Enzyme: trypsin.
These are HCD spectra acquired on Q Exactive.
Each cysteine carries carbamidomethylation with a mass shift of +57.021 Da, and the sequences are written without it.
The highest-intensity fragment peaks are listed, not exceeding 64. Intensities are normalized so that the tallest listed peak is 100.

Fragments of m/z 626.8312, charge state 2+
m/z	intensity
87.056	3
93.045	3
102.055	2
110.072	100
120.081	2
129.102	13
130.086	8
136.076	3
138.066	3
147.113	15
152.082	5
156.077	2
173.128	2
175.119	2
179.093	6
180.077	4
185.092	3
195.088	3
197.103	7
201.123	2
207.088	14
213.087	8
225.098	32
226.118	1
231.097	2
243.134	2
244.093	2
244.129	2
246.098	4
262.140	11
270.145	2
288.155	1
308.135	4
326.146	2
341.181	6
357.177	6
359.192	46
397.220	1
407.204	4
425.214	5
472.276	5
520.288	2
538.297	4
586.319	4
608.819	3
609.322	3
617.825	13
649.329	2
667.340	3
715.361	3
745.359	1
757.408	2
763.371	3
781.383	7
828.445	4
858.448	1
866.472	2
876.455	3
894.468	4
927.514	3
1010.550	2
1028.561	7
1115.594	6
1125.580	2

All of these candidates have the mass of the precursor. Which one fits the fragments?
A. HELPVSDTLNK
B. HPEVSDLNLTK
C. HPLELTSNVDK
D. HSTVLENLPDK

Best fit: D

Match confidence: 99%
Annotation: 147.11 (y1), 262.14 (y2), 359.19 (y3), 472.28 (y4), 586.32 (y5), 715.36 (y6), 828.45 (y7), 927.51 (y8), 1028.56 (y9), 1115.59 (y10), 225.10 (b2), 326.15 (b3), 425.21 (b4), 538.30 (b5), 667.34 (b6), 781.38 (b7), 894.47 (b8), 129.10 (y1-H2O), 130.09 (y1-NH3), 244.13 (y2-H2O), 341.18 (y3-H2O), 1010.55 (y9-H2O), 207.09 (b2-H2O), 308.14 (b3-H2O), 407.20 (b4-H2O), 520.29 (b5-H2O), 649.33 (b6-H2O), 763.37 (b7-H2O), 876.46 (b8-H2O), 197.10 (a2), 397.22 (a4), 866.47 (a8), 617.83 (precursor-H2O(2+)), 173.13 (internal TV-CO), 185.09 (internal PD-CO), 201.12 (internal TV), 213.09 (internal PD), 243.13 (internal LE), 244.09 (internal EN), 270.15 (internal STV-H2O), 288.16 (internal STV), 357.18 (internal LEN), 87.06 (N immonium), 102.06 (E immonium), 110.07 (H immonium)